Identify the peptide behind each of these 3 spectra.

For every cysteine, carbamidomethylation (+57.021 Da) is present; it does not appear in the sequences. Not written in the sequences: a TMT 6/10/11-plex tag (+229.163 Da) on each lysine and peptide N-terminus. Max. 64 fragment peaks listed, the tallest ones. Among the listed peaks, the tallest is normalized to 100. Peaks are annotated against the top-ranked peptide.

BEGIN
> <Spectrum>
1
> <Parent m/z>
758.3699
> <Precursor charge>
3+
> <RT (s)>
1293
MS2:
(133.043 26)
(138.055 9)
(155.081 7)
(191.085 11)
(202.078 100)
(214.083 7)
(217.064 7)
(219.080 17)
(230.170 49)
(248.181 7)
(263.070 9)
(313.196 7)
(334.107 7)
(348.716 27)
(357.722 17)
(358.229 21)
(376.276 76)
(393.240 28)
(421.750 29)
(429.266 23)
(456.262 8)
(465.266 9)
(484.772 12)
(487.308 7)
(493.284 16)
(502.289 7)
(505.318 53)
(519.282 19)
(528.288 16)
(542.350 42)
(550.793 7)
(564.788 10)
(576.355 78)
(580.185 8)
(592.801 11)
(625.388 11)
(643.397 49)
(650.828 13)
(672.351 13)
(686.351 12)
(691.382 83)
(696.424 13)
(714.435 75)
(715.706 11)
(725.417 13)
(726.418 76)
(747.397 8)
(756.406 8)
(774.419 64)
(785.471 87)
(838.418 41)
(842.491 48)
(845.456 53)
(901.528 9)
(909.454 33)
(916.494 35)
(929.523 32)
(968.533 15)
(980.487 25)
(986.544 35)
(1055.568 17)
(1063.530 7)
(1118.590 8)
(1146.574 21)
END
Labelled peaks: 376.276 (y_1 +K) | 505.318 (y_2 +E) | 576.355 (y_3 +A) | 691.382 (y_4 +D) | 838.418 (y_5 +M(ox)) | 909.454 (y_6 +A) | 980.487 (y_7 +A) | 358.229 (b_1 +Q) | 429.266 (b_2 +A) | 542.350 (b_3 +I) | 643.397 (b_4 +T) | 714.435 (b_5 +A) | 785.471 (b_6 +A) | 842.491 (b_7 +G) | 929.523 (b_8 +S) | 986.544 (b_9 +G) | 1146.574 (b_10 +C) | 487.308 (y_2-H2O) | 774.419 (y_5-CH4SO) | 845.456 (y_6-CH4SO) | 916.494 (y_7-CH4SO) | 1063.530 (y_8-CH4SO) | 625.388 (b_4-H2O) | 696.424 (b_5-H2O) | 968.533 (b_9-H2O) | 901.528 (a_8) | 191.085 (M(ox)A-CO internal) | 219.080 (M(ox)A internal) | 263.070 (M(ox)D internal) | 334.107 (AM(ox)D internal) | 133.043 (imm(C(cam))) | 230.170 (whole tag)
Peptide: QAITAAGSGCM(ox)AAM(ox)DAEK
Est. probability: 99%
Runners-up: -
Monoisotopic mass: 2272.0903 Da

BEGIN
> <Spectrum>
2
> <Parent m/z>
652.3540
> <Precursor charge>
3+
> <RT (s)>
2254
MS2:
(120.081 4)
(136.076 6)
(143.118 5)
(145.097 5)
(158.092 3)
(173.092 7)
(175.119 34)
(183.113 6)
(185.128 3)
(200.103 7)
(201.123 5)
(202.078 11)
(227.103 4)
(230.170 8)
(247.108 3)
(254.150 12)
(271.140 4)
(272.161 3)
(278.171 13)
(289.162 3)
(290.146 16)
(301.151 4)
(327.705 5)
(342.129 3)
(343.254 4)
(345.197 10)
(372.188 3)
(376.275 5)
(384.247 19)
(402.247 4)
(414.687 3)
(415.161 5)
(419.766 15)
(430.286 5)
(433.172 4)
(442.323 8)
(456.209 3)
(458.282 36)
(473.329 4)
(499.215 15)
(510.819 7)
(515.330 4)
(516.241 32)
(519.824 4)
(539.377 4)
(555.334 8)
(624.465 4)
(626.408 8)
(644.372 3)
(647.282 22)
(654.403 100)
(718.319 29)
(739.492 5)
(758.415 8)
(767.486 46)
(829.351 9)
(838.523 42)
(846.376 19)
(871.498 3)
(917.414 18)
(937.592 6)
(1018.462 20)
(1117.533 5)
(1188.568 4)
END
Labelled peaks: 175.119 (y_1 +R) | 290.146 (y_2 +D) | 516.241 (y_4 +PE) | 647.282 (y_5 +M) | 718.319 (y_6 +A) | 846.376 (y_7 +Q) | 917.414 (y_8 +A) | 1018.462 (y_9 +T) | 1117.533 (y_10 +V) | 1188.568 (y_11 +A) | 345.197 (b_1 +D) | 458.282 (b_2 +I) | 555.334 (b_3 +P) | 654.403 (b_4 +V) | 767.486 (b_5 +I) | 838.523 (b_6 +A) | 937.592 (b_7 +V) | 158.092 (y_1-NH3) | 499.215 (y_4-NH3) | 829.351 (y_7-NH3) | 414.687 (y_7-H2O++) | 430.286 (a_2) | 626.408 (a_4) | 739.492 (a_5) | 145.097 (TA-CO internal) | 173.092 (TA internal) | 183.113 (VT-H2O internal) | 185.128 (IA internal) | 200.103 (AQ internal) | 201.123 (VT internal) | 227.103 (PE internal) | 254.150 (AVT-H2O internal) | 271.140 (AQA internal) | 272.161 (AVT internal) | 301.151 (TAQ internal) | 342.129 (PED internal) | 372.188 (TAQA internal) | 230.170 (whole tag)
Peptide: DIPVIAVTAQAMPEDR
Est. probability: 99%
Runners-up: -
Monoisotopic mass: 1954.0397 Da; Protein: Response regulator (EG352_05670, A0AAD1DUZ2); Residues: 79-94

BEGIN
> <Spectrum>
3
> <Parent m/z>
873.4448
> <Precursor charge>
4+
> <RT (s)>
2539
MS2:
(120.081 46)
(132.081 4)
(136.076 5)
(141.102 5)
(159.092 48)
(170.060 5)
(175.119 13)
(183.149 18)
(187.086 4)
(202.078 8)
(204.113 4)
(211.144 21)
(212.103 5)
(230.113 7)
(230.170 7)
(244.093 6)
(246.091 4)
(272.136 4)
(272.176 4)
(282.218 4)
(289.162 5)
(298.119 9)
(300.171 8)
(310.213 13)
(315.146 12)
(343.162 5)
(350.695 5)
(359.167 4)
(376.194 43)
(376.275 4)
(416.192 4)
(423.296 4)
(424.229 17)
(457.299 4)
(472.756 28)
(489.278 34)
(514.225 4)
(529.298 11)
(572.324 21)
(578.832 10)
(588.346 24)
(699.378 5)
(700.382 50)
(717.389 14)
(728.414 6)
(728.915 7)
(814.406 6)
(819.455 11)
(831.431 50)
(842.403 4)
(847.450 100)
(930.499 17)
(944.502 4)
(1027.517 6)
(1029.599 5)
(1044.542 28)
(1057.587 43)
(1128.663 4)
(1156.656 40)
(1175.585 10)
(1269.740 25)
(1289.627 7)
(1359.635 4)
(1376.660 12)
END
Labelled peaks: 175.119 (y_1 +R) | 289.162 (y_2 +N) | 376.194 (y_3 +S) | 489.278 (y_4 +I) | 588.346 (y_5 +V) | 717.389 (y_6 +E) | 831.431 (y_7 +N) | 930.499 (y_8 +V) | 1044.542 (y_9 +N) | 1175.585 (y_10 +M) | 1289.627 (y_11 +N) | 1376.660 (y_12 +S) | 457.299 (b_2 +LN) | 572.324 (b_3 +D) | 700.382 (b_4 +Q) | 847.450 (b_5 +F) | 944.502 (b_6 +P) | 1057.587 (b_7 +L) | 1156.656 (b_8 +V) | 1269.740 (b_9 +I) | 272.136 (y_2-NH3) | 359.167 (y_3-NH3) | 699.378 (y_6-H2O) | 814.406 (y_7-NH3) | 1027.517 (y_9-NH3) | 1359.635 (y_12-NH3) | 819.455 (a_5) | 1029.599 (a_7) | 1128.663 (a_8) | 183.149 (PL-CO internal) | 211.144 (PL internal) | 212.103 (QT-H2O internal) | 230.113 (QT internal) | 244.093 (DQ internal) | 246.091 (NM internal) | 272.176 (IW-CO internal) | 300.171 (IW internal) | 310.213 (PLV internal) | 315.146 (WQ internal) | 343.162 (VNE internal) | 416.192 (WQT internal) | 423.296 (PLVI internal) | 120.081 (imm(F)) | 159.092 (imm(W)) | 230.170 (whole tag)
Peptide: LNDQFPLVIWQTGSGTQSNMNVNEVISNR
Est. probability: 99%
Runners-up: -
Monoisotopic mass: 3489.7514 Da; Protein: Fumarate hydratase class II (fumC, A0A411DP64); Residues: 85-113

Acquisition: The sample originates from Chryseobacterium sp. P567. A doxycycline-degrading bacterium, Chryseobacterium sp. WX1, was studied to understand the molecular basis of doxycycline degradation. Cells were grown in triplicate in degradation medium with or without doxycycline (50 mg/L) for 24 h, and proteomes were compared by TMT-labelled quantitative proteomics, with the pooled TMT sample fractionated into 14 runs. Cells lysed in 8 M urea/1% SDS with sonication, BCA quantified, reduced, alkylated, digested; peptides TMT-labelled, pooled, fractionated by high-pH C18 UPLC; fractions analysed on Orbitrap Exploris 480. Conditions of this sample: strain: WX1; material: cells; time: 24 h; medium: doxycycline degradation medium. Digestion of the proteins employed trypsin. Mass spectrometer: Orbitrap Exploris 480. Fragmentation method: HCD.